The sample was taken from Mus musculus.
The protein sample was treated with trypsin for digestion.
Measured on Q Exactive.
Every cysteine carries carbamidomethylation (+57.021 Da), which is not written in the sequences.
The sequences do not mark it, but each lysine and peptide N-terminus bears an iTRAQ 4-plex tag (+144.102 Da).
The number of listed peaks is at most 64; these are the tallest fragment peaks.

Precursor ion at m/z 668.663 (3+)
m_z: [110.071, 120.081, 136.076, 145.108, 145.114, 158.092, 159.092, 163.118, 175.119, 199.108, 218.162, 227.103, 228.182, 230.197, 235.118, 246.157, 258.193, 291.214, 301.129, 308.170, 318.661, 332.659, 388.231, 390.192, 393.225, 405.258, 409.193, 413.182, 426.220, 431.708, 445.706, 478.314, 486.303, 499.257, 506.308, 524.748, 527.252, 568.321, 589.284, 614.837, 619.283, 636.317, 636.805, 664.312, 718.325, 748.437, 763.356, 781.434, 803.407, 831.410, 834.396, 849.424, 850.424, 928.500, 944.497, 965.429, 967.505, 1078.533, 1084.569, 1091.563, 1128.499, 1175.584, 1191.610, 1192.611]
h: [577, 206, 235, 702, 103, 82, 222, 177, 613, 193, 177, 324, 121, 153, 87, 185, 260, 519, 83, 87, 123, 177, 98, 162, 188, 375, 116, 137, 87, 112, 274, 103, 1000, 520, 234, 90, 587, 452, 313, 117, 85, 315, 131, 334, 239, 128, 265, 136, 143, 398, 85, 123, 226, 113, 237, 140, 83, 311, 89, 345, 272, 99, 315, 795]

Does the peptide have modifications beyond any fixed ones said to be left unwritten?
No, none to report.

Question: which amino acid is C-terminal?
Lysine, written K.

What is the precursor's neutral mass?
2002.967 Da, obtained as 3 × (m/z − 1.00728).

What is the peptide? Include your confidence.
MNHHPEWFNVYNK [0.99]

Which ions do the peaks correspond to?
y1 291.214 | y2 405.258 | y3 568.321 | y5 781.434 | y6 928.500 | b2 390.192 | b3 527.252 | b4 664.312 | b4 2+ 332.659 | b6 2+ 445.706 | y2-NH3 388.231 | a3 499.257 | a4 636.317 | internal PEW 413.182 | H immonium 110.071 | F immonium 120.081 | Y immonium 136.076 | W immonium 159.092 | whole tag 145.108

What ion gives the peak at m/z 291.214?
m/z 291.214 is identified as y1, representing the last residue (K), charge 1+.

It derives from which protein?
Pterin-4-alpha-carbinolamine dehydratase 2 (Pcbd2, Q9CZL5), residues 93 to 105.